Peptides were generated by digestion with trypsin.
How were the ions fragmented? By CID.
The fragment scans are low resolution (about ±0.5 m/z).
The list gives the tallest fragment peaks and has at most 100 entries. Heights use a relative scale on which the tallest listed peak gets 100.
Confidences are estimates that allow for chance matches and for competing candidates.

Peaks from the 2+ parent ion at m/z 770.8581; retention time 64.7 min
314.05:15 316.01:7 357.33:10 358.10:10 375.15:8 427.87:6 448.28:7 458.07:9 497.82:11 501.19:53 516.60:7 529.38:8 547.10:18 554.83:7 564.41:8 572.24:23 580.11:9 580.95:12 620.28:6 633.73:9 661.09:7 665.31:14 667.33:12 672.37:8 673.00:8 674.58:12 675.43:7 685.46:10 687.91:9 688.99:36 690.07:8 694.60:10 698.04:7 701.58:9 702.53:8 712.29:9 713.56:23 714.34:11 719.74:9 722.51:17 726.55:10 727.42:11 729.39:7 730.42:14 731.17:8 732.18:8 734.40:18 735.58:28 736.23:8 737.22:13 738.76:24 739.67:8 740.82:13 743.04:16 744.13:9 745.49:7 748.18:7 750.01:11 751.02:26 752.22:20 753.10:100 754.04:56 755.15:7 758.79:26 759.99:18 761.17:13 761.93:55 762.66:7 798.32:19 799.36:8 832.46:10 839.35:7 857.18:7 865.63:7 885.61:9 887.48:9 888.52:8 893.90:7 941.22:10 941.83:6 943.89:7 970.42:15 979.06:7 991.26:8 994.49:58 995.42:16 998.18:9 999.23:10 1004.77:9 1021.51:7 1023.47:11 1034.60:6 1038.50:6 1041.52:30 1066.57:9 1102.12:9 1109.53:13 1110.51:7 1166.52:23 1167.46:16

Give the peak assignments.
y5 727.42
y6 +A 798.32
y8 +PV 994.49
y8++ 497.82
y9 +D 1109.53
y10 +G 1166.52
y11++ +Y 665.31
b3 +NPY 375.15
b5 +GD 547.10
prec-H2O++ 761.93
y6 isotope 799.36
y8 isotope 995.42
y9 isotope 1110.51
y10 isotope 1167.46

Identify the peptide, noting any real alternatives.
NPYGDPVAM[Oxidation]LEYR
Posterior probability: 99%